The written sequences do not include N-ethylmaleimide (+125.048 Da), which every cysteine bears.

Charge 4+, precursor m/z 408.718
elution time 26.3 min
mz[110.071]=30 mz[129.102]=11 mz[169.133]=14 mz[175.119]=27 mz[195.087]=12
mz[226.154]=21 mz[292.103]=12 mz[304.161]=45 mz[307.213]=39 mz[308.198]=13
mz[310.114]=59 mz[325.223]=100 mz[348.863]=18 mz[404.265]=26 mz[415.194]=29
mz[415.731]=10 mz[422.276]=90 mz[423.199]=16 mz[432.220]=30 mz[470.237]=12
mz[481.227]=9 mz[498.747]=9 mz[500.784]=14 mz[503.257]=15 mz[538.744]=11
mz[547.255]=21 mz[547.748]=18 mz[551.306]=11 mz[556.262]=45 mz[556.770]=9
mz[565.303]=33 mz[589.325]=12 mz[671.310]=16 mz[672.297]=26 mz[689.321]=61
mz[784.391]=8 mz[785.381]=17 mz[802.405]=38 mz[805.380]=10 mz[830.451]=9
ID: KPVPVDGHLGEAQER
Estimated probability: 0.99
Modifications: none
Elemental formula: C70H114N22O23
Calculated monoisotopic mass: 1630.8427 Da
Explained intensity: 88%
Cleavages seen: 13 of 14
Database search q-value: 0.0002
Observed mass: 1630.843 Da
Residues whose order the peaks leave open: K1-P2
Fragment assignments:
  325.223 b3
  422.276 b4
  689.321 y6
  310.114 internal DGH
  304.161 y2
  556.262 y10²⁺
  307.213 b3-H2O
  802.405 y7
  565.303 b11²⁺
  432.220 y3
  110.071 imm H
  415.194 y3-NH3
  175.119 y1
  672.297 y6-NH3
  404.265 b4-H2O
  547.255 y10-H2O²⁺
  226.154 b2
  547.748 y10-NH3²⁺
  785.381 y7-NH3
  671.310 y6-H2O
  423.199 internal DGHL
  503.257 y4
  500.784 b10²⁺
  308.198 b3-NH3
  195.087 internal GH
  470.237 y8²⁺
  415.731 b8²⁺
  498.747 y9²⁺
  830.451 b8
  784.391 y7-H2O

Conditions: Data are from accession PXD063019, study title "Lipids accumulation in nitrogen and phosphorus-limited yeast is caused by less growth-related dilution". Organisms in this study: Yarrowia lipolytica and Rhodotorula toruloides. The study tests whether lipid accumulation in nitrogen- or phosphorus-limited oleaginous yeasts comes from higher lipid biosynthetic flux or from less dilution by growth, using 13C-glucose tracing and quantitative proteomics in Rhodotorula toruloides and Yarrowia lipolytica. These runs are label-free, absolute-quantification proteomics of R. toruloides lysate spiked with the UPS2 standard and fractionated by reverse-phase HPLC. Conditions of this sample: strain: IFO0880; material: cells; method: label-free data-dependent acquisition, Orbitrap Fusion Lumos. Proteins were cut into peptides with trypsin. Fragmentation technique: HCD.